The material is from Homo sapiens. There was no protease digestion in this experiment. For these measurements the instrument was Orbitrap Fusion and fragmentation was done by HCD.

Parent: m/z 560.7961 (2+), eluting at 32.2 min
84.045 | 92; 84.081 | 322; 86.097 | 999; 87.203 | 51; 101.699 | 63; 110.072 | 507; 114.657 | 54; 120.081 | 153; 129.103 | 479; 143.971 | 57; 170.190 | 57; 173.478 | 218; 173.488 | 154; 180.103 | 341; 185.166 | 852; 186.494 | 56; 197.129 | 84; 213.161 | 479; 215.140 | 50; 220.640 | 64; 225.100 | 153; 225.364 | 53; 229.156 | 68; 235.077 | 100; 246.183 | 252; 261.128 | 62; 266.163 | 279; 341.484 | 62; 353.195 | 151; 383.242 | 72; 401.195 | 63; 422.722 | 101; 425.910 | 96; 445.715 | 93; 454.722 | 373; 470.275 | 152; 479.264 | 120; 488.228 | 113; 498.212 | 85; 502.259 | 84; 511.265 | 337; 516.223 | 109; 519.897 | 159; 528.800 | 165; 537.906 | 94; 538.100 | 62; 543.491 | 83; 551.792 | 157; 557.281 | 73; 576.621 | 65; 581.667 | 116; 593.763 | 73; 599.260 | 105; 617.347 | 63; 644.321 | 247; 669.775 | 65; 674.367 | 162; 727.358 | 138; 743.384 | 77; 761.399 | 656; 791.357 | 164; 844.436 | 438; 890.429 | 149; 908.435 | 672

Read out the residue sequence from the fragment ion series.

With a charge of 2+, the precursor at m/z 560.7961 amounts to 1119.578 Da as a neutral molecule.

y series, read from the C-terminus, starting from water plus a proton (19.018):
y2 246.183: +227.165 = possibly K + V
y3 383.242: +137.059 = H
y4 470.275: +87.033 = S
y5 617.347: +147.072 = F
y6 674.367: +57.020 = G
y7 761.399: +87.032 = S
y8 908.435: +147.036 = M(+15.99)
Gap between the last y ion and the whole peptide (MH+): 212.15 = possibly L/I + V

So far the sequence reads [212.15]M[Oxidation]SGFSH[227.165], with masses in place of the unread parts.

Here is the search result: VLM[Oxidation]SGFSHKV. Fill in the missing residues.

212.15: VL, 212.152 by calculation
227.165: KV, 227.163 by calculation
Calculated mass 1119.575 Da; observed 1119.578 Da.

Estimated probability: 99%
Explained peaks:
m/z 84.081: imm. K-NH3
m/z 86.097: imm. L/I
m/z 110.072: imm. H
m/z 120.081: imm. F
m/z 185.166: a2
m/z 213.161: b2
m/z 225.100: internal SH
m/z 229.156: y2-NH3
m/z 235.077: internal M[Oxidation]S
m/z 246.183: y2
m/z 261.128: internal LM[Oxidation]
m/z 266.163: internal HK
m/z 353.195: internal SHK
m/z 383.242: y3
m/z 422.722: y8-CH4SO 2+
m/z 445.715: y8-H2O 2+
m/z 454.722: y8 2+
m/z 470.275: y4
m/z 479.264: y9-CH4SO 2+
m/z 502.259: b9 2+
m/z 511.265: y9 2+
m/z 528.800: precursor-CH4SO 2+
m/z 551.792: precursor-H2O 2+
m/z 617.347: y5
m/z 674.367: y6
m/z 743.384: y7-H2O
m/z 761.399: y7
m/z 844.436: y8-CH4SO
m/z 890.429: y8-H2O
m/z 908.435: y8